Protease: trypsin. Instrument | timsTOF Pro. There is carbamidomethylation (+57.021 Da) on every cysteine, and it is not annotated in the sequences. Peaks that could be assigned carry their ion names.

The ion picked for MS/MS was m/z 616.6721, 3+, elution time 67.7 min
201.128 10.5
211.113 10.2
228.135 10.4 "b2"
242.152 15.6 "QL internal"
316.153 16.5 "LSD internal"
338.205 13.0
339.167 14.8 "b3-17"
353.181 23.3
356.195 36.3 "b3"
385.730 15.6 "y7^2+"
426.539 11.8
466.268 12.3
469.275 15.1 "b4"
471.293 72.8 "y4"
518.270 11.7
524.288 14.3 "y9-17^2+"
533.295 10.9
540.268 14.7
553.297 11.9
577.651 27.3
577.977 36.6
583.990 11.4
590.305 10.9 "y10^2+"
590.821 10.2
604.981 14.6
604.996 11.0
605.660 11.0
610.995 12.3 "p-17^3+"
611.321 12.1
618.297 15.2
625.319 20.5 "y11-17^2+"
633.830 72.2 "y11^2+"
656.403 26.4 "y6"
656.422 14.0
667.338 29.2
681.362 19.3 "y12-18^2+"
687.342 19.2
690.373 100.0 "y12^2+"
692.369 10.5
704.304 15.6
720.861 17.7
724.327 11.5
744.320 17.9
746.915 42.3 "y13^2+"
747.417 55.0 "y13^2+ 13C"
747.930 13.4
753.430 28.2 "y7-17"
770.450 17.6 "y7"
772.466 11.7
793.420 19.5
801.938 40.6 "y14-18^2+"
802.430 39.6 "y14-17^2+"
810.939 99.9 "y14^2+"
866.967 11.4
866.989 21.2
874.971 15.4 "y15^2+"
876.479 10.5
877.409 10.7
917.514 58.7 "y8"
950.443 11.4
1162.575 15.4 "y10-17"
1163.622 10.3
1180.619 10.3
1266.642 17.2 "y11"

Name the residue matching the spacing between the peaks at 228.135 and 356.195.
For a gap of 128.060, the match is glutamine (Q), with residue mass 128.059.

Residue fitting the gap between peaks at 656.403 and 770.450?
Gap of 114.047 observed, consistent with residue mass 114.043 for asparagine (N).

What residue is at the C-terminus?
K (lysine).

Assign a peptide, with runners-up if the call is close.
1. VQQLLSDFFNGKPLNK - secure

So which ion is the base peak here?
Assignment for m/z 690.373: y12^2+, i.e. the last 12 residues (LSDFFNGKPLNK), charge 2+.